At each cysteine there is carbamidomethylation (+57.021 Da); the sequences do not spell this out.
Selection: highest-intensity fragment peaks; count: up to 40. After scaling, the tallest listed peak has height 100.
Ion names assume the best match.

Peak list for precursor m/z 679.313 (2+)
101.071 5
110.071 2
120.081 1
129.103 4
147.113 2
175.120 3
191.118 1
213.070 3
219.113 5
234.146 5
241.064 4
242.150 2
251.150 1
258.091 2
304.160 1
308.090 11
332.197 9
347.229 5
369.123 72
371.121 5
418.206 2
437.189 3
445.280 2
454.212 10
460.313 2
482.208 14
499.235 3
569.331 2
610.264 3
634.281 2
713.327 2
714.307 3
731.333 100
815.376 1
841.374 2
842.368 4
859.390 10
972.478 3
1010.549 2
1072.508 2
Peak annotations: 175.120 [y1], 304.160 [y2], 418.206 [y3], 634.281 [y5], 731.333 [y6], 859.390 [y7], 972.478 [y8], 258.091 [b2], 499.235 [b4], 713.327 [y6-H2O], 714.307 [y6-NH3], 841.374 [y7-H2O], 842.368 [y7-NH3], 369.123 [b3-NH3], 482.208 [b4-NH3], 610.264 [b5-NH3], 242.150 [internal QL], 101.071 [immonium Q]
Plausible peptides:
1) CPQLQPSENER: very high, 99%
Cleavages seen: 8 of 10
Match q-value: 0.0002
From protein: Secreted protein, putative (8038114, B7Q9Z8)
Location: 48-58
Neutral mass: 1356.611 Da
Order not fixed by the main ion series: C1-P2, S7-E8

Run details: Sample conditions: organism: Ixodes scapularis; material: saliva. Digestion protease: trypsin. Data acquired on Q Exactive.